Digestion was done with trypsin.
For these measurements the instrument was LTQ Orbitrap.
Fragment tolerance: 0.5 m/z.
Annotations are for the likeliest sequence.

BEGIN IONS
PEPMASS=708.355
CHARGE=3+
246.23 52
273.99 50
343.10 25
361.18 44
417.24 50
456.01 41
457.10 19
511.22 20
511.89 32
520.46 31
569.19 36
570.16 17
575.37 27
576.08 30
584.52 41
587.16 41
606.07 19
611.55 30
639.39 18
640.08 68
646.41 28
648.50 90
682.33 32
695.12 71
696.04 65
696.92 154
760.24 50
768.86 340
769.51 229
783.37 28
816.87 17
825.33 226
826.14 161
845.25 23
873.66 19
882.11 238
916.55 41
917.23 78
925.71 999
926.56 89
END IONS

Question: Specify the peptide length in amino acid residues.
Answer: Its length is 17 residues.

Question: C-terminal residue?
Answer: Residue: arginine (R).

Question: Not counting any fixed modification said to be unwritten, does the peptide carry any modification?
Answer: The answer is yes: carbamidomethylation on C1.

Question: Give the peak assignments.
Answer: 925.71 (y15++); 768.86 (y12++); 882.11 (y14++); 825.33 (y13++); 648.50 (y10++); 246.23 (a2); 273.99 (b2); 417.24 (y3); 361.18 (b3); 584.52 (y9++); 587.16 (b5); 569.19 (b5-H2O); 682.33 (b6-H2O); 520.46 (y8++); 646.41 (y5); 783.37 (y6); 343.10 (b3-H2O); 570.16 (b5-H2O M+1)

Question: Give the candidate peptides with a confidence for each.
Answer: C[Carbamidomethyl]LSLLLQQQQQHNDNQR (99%)

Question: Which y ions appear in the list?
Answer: y3, y5, y6, y8, y9, y10, y12, y13, y14 and y15.